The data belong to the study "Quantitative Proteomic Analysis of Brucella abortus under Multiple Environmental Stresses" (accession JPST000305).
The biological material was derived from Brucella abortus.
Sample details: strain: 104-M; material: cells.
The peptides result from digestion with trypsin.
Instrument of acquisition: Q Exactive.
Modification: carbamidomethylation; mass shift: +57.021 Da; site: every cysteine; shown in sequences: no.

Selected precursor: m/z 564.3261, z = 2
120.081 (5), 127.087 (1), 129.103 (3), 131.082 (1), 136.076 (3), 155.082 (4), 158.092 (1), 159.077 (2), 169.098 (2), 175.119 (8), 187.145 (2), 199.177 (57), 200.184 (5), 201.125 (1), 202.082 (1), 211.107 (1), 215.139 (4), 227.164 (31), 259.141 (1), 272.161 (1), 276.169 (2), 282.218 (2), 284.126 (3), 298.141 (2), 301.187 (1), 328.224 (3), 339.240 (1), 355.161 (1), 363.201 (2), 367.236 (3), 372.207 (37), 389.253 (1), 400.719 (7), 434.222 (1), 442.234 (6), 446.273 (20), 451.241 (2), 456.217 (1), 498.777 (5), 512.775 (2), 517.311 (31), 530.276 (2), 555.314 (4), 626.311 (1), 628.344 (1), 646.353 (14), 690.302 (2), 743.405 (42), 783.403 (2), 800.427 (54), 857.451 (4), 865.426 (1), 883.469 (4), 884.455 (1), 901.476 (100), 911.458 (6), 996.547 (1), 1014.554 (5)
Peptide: LLTGPEAGITR
Confidence in the match: very high, 99%
Mass error: +2.7 ppm; Explained intensity: 73%; Protein match: GTPase Der (der, Q57EY6); Protein positions: 237-247
Matched peaks:
- y9, 901.476
- y8, 800.427
- y7, 743.405
- y7++, 372.207
- y5, 517.311
- y4, 446.273
- y6, 646.353
- y1, 175.119
- y8++, 400.719
- y9-H2O++, 442.234
- y10, 1014.554
- y10-H2O++, 498.777
- LT internal, 215.139
- GP internal, 155.082
- y9-H2O, 883.469
- b4-H2O, 367.236
- b3, 328.224
- GPE internal, 284.126
- PEA internal, 298.141
- y7-H2O++, 363.201
- y2, 276.169
- y9++, 451.241
- TG internal, 159.077
- y8-NH3, 783.403
- LT-CO internal, 187.145
- LTG internal, 272.161
- y6-H2O, 628.344
- y9-NH3, 884.455
- y2-NH3, 259.141
- y3, 389.253
- GP-CO internal, 127.087
- y10-H2O, 996.547
- GPEA internal, 355.161
- y1-NH3, 158.092
- TG-CO internal, 131.082